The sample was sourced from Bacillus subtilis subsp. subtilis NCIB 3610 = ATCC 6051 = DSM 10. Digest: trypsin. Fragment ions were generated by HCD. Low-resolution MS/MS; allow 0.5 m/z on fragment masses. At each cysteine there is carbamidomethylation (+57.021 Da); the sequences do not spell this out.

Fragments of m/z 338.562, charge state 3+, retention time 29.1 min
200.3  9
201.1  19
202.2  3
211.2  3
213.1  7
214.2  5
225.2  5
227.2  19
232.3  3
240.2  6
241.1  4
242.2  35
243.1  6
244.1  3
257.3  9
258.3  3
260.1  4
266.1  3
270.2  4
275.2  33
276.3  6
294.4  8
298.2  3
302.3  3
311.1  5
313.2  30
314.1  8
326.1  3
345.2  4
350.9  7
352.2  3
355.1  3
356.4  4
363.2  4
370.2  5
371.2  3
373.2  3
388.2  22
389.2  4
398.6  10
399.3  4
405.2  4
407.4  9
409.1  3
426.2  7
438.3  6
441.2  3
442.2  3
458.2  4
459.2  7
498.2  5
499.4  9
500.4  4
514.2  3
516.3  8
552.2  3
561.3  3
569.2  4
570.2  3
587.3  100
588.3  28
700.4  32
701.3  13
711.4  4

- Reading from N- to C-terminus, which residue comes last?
  The residue is lysine (K).

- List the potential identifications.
  TVLIAQIKK (very strong, 99%)

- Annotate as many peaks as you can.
  587.3 -> y5+, 275.2 -> y2+, 700.4 -> y6+, 588.3 -> y5+ M+1, 388.2 -> y3+, 201.1 -> b2+, 701.3 -> y6+ M+1, 407.4 -> y7++, 516.3 -> y4+, 498.2 -> b5+, 389.2 -> y3+ M+1

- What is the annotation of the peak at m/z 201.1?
  The ion b2+ accounts for m/z 201.1: the first 2 residues (TV), charge 1+.

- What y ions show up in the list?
  y2, y3, y4, y5, y6 and y7.

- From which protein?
  Probable amino-acid-binding protein YxeM (yxeM, P54952), residues 191 to 199.